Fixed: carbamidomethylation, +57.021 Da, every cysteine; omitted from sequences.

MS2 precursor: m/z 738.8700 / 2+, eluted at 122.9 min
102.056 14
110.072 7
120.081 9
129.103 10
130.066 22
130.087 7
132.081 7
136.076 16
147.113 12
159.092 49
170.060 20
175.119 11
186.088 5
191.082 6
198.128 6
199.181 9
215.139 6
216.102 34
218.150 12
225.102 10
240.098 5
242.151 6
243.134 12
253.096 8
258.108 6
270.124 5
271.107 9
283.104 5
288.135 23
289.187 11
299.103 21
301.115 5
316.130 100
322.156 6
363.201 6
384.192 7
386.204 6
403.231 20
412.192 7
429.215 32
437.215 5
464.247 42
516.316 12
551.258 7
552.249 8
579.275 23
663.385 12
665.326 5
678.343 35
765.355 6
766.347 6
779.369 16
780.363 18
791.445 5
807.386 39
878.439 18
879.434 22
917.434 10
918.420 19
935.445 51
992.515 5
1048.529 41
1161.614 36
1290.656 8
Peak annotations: 316.130: b2, 935.445: y8, 159.092: W immonium, 464.247: y4, 1048.529: y9, 807.386: y7, 1161.614: y10, 678.343: y6, 429.215: b3, 288.135: a2, 579.275: y5, 918.420: y8-NH3, 102.056: E immonium, 243.134: int EL, 175.119: y1, 917.434: y8-H2O, 1290.656: y11, 215.139: int EL-CO, 258.108: int QQ(+0.98), 242.151: int LQ, 363.201: y3
Peptide matches:
- WELLQQ(+0.98)VN(+0.98)TSTR, probability 0.99
Mods: deamidation on Q6 and deamidation on N8 | Formula: C64H101N17O23 | Intensity explained: 56% | Cleavages seen: 10 of 11 | Measured neutral mass: 1475.725 Da | Residues whose order the peaks leave open: S10-T11

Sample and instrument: Protease: trypsin. The measurements used Q Exactive HF as the mass spectrometer and HCD for fragmentation.